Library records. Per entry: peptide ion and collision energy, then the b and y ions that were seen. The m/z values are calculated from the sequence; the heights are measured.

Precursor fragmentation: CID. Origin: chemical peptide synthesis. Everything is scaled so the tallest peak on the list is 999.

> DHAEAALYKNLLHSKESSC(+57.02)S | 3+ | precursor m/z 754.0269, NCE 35
1004.494: 999 [y18++]; 968.975: 485 [y17++]; 904.454: 330 [y16++]; 921.373: 310 [y8]; 784.314: 212 [y7]; 868.935: 209 [y15++]; 253.093: 171 [b2]; 697.282: 166 [y6];
708.331: 157 [b7]; 871.394: 151 [b8]; 738.883: 128 [b13++]; 833.417: 116 [y14++]; 595.247: 115 [b6]; 776.875: 102 [y13++]; 1034.457: 93 [y9]; 998.000: 84 [b18++];
631.296: 80 [y11++]; 324.130: 79 [b3]; 670.354: 76 [b12++]; 461.190: 75 [y8++]; 954.484: 69 [b17++]; 695.343: 68 [y12++]; 613.812: 67 [b11++]; 453.173: 66 [b4];
524.210: 58 [b5]; 999.489: 52 [b9]; 1261.584: 46 [y11]; 910.968: 33 [b16++]; 782.399: 33 [b14++]; 846.447: 32 [b15++]; 1339.700: 31 [b12]; 557.270: 30 [b10++];
569.187: 29 [y5]; 1147.541: 29 [y10]; 266.081: 29 [y2]; 574.274: 29 [y10++]; 353.113: 24 [y3]; 500.248: 23 [b9++]; 1226.616: 22 [b11]; 436.201: 18 [b8++];
1113.532: 17 [b10]; 440.145: 17 [y4]; 1078.016: 17 [b19++]; 517.732: 15 [y9++]; 298.127: 10 [b6++]; 1389.679: 8 [y12]; 1073.023: 6 [y19++]; 349.145: 5 [y6++];
227.090: 5 [b4++]; 1552.742: 4 [y13]; 1476.759: 2 [b13]; 1665.827: 2 [y14]; 1736.864: 1 [y15]

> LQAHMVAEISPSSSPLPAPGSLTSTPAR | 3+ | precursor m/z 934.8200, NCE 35
1154.616: 999 [y12]; 908.967: 816 [b18++]; 986.527: 796 [y10]; 824.922: 718 [b16++]; 682.880: 508 [y14++]; 861.955: 500 [y18++]; 577.812: 498 [y12++]; 905.471: 425 [y19++];
1364.753: 415 [y14]; 993.519: 395 [b9]; 493.767: 344 [y10++]; 1080.551: 290 [b10]; 1648.836: 241 [b16]; 1438.699: 219 [b14]; 1230.626: 179 [b25++]; 768.380: 165 [b15++];
719.853: 154 [b14++]; 726.396: 145 [y15++]; 1062.053: 137 [y22++]; 632.336: 126 [y6]; 1086.062: 117 [b22++]; 1136.586: 91 [b23++]; 343.209: 71 [y3]; 531.289: 70 [y5];
1351.667: 68 [b13]; 1816.926: 67 [b18]; 1267.700: 62 [y13]; 1264.635: 61 [b12]; 880.435: 55 [b8]; 745.420: 55 [y7]; 889.474: 51 [y9]; 873.448: 48 [b17++];
1029.520: 44 [b21++]; 751.392: 43 [b7]; 962.013: 42 [y20++]; 1057.564: 40 [y11]; 832.452: 40 [y8]; 769.912: 39 [y16++]; 1451.785: 34 [y15]; 680.355: 32 [b6];
444.257: 30 [y4]; 634.354: 27 [y13++]; 540.779: 26 [b10++]; 581.286: 25 [b5]; 1314.671: 24 [b27++]; 1026.534: 22 [y21++]; 1111.587: 18 [y23++]; 1538.817: 16 [y16];
676.337: 15 [b13++]; 957.493: 13 [b19++]; 589.305: 12 [b11++]; 1722.902: 11 [y18]; 450.246: 9 [b4]; 445.241: 9 [y9++]; 529.285: 9 [y11++]; 440.721: 8 [b8++];
497.263: 8 [b9++]; 986.004: 8 [b20++]; 1245.636: 8 [y25++]; 1535.752: 6 [b15]; 1625.849: 5 [y17]; 1279.152: 5 [b26++]; 1281.155: 4 [y26++]; 316.672: 4 [y6++];
1177.107: 4 [y24++]; 1177.603: 4 [b11]; 813.428: 2 [y17++]; 416.730: 2 [y8++]

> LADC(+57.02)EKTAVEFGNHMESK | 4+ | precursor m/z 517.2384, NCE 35
627.942: 999 [y16+++]; 651.621: 718 [y17+++]; 589.229: 129 [b5]; 589.269: 129 [y10++]; 589.599: 129 [y15+++]; 475.213: 96 [y8++]; 611.603: 64 [b16+++]; 494.742: 52 [b9++];
624.788: 45 [y11++]; 234.145: 45 [y2]; 675.311: 43 [y12++]; 539.735: 40 [y9++]; 185.128: 35 [b2]; 445.208: 34 [b8++]; 631.287: 32 [y5]; 460.186: 29 [b4];
401.679: 26 [y7++]; 409.689: 23 [b7++]; 661.308: 22 [b12++]; 393.182: 22 [y10+++]; 493.242: 22 [y13+++]; 718.330: 21 [b13++]; 494.228: 20 [y4]; 717.324: 20 [b6];
640.614: 18 [b17+++]; 739.359: 17 [y13++]; 359.165: 17 [b6++]; 559.263: 16 [b10++]; 802.351: 15 [y7]; 373.169: 13 [y6++]; 300.155: 12 [b3]; 786.859: 12 [b14++];
889.408: 11 [b8]; 316.147: 11 [y5++]; 745.330: 11 [y6]; 360.159: 11 [y9+++]; 818.371: 11 [b7]; 536.256: 8 [y14+++]; 317.145: 7 [y8+++]; 363.187: 7 [y3];
268.122: 6 [y7+++]; 949.420: 5 [y8]; 249.115: 4 [y6+++]; 852.379: 4 [b15++]; 211.100: 4 [y5+++]; 988.477: 4 [b9]; 247.618: 3 [y4++]; 883.895: 2 [y15++];
1078.462: 2 [y9]; 147.113: 2 [y1]; 1248.568: 1 [y11]; 1117.519: 1 [b10]; 182.097: 1 [y3++]; 976.927: 1 [y17++]; 1349.615: 1 [y12]; 941.409: 1 [y16++];
1177.531: 1 [y10]

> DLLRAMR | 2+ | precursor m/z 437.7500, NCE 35
380.237: 999 [y6++]; 700.381: 90 [b6]; 175.119: 56 [y1]; 377.197: 48 [y3]; 229.118: 31 [b2]; 323.694: 27 [y5++]; 498.303: 17 [b4]; 306.159: 15 [y2];
569.341: 14 [b5]; 267.152: 8 [y4++]; 342.202: 8 [b3]; 533.298: 8 [y4]; 646.382: 6 [y5]; 350.694: 3 [b6++]; 285.174: 2 [b5++]; 759.466: 1 [y6]

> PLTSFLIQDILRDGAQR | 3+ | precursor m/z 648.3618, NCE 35
866.971: 999 [y15++]; 642.855: 470 [y11++]; 816.447: 208 [y14++]; 699.397: 184 [y12++]; 699.411: 184 [b12++]; 923.513: 119 [y16++]; 772.931: 80 [y13++]; 464.770: 78 [y8++];
586.313: 59 [y10++]; 211.144: 40 [b2]; 431.236: 38 [y4]; 546.263: 28 [y5]; 546.292: 28 [b5]; 312.192: 28 [b3]; 756.925: 16 [b13++]; 659.376: 14 [b6];
522.283: 13 [y9++]; 928.532: 9 [y8]; 399.224: 9 [b4]; 1015.546: 8 [b9]; 408.228: 8 [y7++]; 785.435: 8 [b14++]; 351.686: 6 [y6++]; 374.215: 5 [y3];
900.519: 5 [b8]; 884.983: 4 [b16++]; 1241.714: 3 [b11]; 1128.630: 2 [b10]; 303.178: 1 [y2]; 216.122: 1 [y4++]; 1043.559: 1 [y9]

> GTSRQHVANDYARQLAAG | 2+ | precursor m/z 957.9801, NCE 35
849.427: 999 [b15++]; 849.458: 999 [y8]; 1066.502: 833 [b10]; 920.464: 141 [b17++]; 1149.565: 104 [y11]; 884.945: 97 [b16++]; 728.856: 71 [b13++]; 792.885: 67 [b14++];
1248.633: 67 [y12]; 766.395: 62 [b7]; 835.430: 52 [y15++]; 929.469: 50 [y17++]; 686.394: 49 [y7]; 837.433: 47 [b8]; 1385.692: 46 [y13]; 1513.751: 44 [y14];
667.327: 43 [b6]; 615.286: 42 [b11++]; 615.357: 42 [y6]; 951.476: 35 [b9]; 1078.528: 33 [y10]; 402.210: 33 [b4]; 650.805: 31 [b12++]; 964.485: 28 [y9];
757.379: 24 [y14++]; 1229.566: 23 [b11]; 693.350: 15 [y13++]; 530.268: 15 [b5]; 533.755: 9 [b10++]; 1300.603: 8 [b12]; 575.286: 7 [y11++]; 476.241: 6 [b9++];
459.256: 5 [y5]; 331.198: 3 [y4]; 1456.704: 2 [b13]

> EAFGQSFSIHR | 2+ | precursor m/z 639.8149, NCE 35
539.775: 999 [y9++]; 746.394: 697 [y6]; 512.294: 430 [y4]; 931.474: 341 [y8]; 659.362: 321 [y5]; 312.178: 275 [y2]; 466.241: 231 [y8++]; 874.453: 157 [y7];
575.294: 151 [y10++]; 425.262: 149 [y3]; 1104.511: 143 [b10]; 330.185: 87 [y5++]; 533.235: 76 [b5]; 620.267: 71 [b6]; 1078.543: 69 [y9]; 201.087: 41 [b2];
437.730: 39 [y7++]; 348.155: 31 [b3]; 767.336: 27 [b7]; 552.759: 25 [b10++]; 967.452: 24 [b9]; 405.177: 21 [b4]; 854.368: 14 [b8]; 373.701: 12 [y6++];
1149.580: 3 [y10]

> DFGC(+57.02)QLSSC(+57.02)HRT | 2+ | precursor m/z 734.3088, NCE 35
676.795: 999 [y11++]; 747.320: 631 [y6]; 674.780: 562 [b11++]; 603.261: 435 [y10++]; 660.288: 371 [y5]; 860.404: 319 [y7]; 988.463: 181 [y8]; 573.256: 136 [y4];
574.750: 109 [y9++]; 721.297: 105 [b6]; 413.226: 99 [y3]; 808.329: 75 [b7]; 608.213: 69 [b5]; 276.167: 67 [y2]; 1192.451: 64 [b10]; 1205.515: 55 [y10];
480.155: 36 [b4]; 263.103: 34 [b2]; 1148.494: 27 [y9]; 320.124: 24 [b3]; 1055.392: 21 [b9]; 494.735: 19 [y8++]; 895.361: 17 [b8]; 374.164: 5 [y6++];
1352.583: 1 [y11]

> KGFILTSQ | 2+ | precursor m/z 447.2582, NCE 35
559.360: 999 [b5]; 660.408: 882 [b6]; 747.440: 650 [b7]; 234.108: 633 [y2]; 335.156: 623 [y3]; 147.076: 281 [y1]; 561.324: 71 [y5]; 333.192: 60 [b3];
186.124: 35 [b2]; 330.708: 22 [b6++]; 708.393: 16 [y6]; 765.414: 8 [y7]; 374.224: 4 [b7++]; 280.184: 3 [b5++]

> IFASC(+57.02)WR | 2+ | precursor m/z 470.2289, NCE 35
679.298: 999 [y5]; 261.160: 313 [b2]; 608.261: 189 [y4]; 826.366: 85 [y6]; 332.197: 72 [b3]; 521.229: 47 [y3]; 413.687: 46 [y6++]; 361.198: 25 [y2];
419.229: 17 [b4]; 340.153: 12 [y5++]; 579.260: 12 [b5]; 175.119: 9 [y1]; 765.339: 7 [b6]; 304.634: 1 [y4++]